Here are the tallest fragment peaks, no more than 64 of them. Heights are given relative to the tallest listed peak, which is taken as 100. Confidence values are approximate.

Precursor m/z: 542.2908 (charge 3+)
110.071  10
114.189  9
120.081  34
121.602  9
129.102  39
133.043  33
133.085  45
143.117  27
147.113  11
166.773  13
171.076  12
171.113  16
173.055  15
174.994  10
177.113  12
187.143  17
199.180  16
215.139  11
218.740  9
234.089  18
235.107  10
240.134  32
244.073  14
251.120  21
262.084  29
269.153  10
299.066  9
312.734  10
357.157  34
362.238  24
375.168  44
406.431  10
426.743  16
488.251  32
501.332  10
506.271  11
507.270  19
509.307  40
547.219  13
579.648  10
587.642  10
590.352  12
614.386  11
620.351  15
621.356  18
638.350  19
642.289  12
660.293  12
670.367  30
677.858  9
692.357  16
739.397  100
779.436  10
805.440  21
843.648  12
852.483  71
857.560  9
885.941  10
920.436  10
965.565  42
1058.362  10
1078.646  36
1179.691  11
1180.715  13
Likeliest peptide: DGIC[Carbamidomethyl]TLLITEFSKK
Est. probability: 99%
Molecular formula: C72H121N17O23S
Protein: Myomesin-1 (MYOM1, P52179)
Residues: 1408-1421
Organism: Homo sapiens
Precursor neutral mass: 1623.851 Da
Order not shown by the fragments: D1-G2, S12-K13
Annotated peaks: 147.11: y1, 362.24: y3, 509.31: y4, 638.35: y5, 739.40: y6, 852.48: y7, 426.74: y7^2+, 965.57: y8, 1078.65: y9, 1179.69: y10, 590.35: y10^2+, 670.37: y11^2+, 173.06: b2, 547.22: b5, 660.29: b6, 129.10: y1-H2O, 642.29: b6-H2O, 357.16: IC[Carbamidomethyl]T-H2O internal, 375.17: IC[Carbamidomethyl]T internal, 488.25: IC[Carbamidomethyl]TL internal, 120.08: imm F, 133.04: imm C(cam)

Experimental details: Species sampled: Homo sapiens. The enzyme used for digestion was trypsin. Ion dissociation was performed by HCD.